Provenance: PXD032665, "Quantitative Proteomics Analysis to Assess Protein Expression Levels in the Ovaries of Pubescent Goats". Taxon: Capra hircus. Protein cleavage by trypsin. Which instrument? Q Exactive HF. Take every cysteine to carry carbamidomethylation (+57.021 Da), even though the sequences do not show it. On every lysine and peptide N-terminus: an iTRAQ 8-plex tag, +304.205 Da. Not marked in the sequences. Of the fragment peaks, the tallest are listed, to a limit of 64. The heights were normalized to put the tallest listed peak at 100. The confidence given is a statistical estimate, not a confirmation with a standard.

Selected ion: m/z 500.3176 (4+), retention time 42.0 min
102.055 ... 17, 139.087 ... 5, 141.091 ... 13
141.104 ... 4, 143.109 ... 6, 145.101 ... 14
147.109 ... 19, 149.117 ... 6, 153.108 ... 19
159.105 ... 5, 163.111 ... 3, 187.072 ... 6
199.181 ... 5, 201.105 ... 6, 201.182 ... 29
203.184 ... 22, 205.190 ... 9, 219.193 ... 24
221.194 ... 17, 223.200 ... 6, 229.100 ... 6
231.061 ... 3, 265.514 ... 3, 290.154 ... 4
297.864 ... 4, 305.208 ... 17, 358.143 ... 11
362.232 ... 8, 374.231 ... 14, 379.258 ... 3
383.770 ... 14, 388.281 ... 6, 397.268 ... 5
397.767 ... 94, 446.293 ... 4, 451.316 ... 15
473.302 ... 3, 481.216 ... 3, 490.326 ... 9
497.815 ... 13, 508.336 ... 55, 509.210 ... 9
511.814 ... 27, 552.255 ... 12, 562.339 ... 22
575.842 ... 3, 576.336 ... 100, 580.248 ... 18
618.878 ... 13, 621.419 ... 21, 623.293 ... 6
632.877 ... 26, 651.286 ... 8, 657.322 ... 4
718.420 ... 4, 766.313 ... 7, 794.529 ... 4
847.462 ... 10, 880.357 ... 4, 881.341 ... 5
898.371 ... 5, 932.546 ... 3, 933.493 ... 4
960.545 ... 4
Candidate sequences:
1. GKPMELIIGK (99%)
Elemental formula: C70[13C]21H160N21[15N]3O22S
Monoisotopic mass: 1997.2475 Da
Precursor mass error: -3.1 ppm
Share of listed intensity explained: 50%
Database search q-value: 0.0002
Species: Capra hircus
Fragment ions:
102.055,immonium E
201.105,int(PM-CO)
229.100,int(PM)
305.208,tag ion
358.143,int(PME)
362.232,b1
397.767,b2²⁺
446.293,b3²⁺
451.316,y1
490.326,y2-H2O
508.336,y2
511.814,b4²⁺
576.336,b5²⁺
621.419,y3
632.877,b6²⁺
794.529,b2